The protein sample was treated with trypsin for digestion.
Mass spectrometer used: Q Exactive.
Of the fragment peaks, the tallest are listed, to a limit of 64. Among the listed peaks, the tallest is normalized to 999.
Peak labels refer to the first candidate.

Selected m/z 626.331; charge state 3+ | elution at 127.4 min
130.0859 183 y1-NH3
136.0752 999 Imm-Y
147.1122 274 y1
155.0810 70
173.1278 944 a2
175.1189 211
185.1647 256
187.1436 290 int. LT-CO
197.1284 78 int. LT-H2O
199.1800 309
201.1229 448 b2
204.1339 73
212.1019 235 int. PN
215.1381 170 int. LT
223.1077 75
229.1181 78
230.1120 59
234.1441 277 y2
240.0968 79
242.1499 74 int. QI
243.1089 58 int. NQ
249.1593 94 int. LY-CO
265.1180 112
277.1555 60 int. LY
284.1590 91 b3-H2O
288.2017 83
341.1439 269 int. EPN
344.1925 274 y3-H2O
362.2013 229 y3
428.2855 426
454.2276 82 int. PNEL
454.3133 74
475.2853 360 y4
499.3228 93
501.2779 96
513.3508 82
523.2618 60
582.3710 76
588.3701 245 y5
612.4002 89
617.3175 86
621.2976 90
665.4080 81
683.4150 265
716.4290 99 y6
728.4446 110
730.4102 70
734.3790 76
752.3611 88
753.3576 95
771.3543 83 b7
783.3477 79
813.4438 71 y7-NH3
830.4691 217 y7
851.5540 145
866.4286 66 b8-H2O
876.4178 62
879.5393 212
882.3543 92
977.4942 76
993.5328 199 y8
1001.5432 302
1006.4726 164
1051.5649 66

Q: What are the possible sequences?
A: SLTEPNELYNQIIQSK
Probability: 90%
Also possible: nothing close

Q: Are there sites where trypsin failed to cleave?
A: The peptide contains none.

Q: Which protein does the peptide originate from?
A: RNA-binding protein RMD9, mitochondrial (RMD9, P53140), residues 268 to 283.

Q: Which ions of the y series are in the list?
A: y1, y2, y3, y4, y5, y6, y7 and y8.

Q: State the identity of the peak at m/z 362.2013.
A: m/z 362.2013: y3, the last 3 residues (QSK), charge 1+.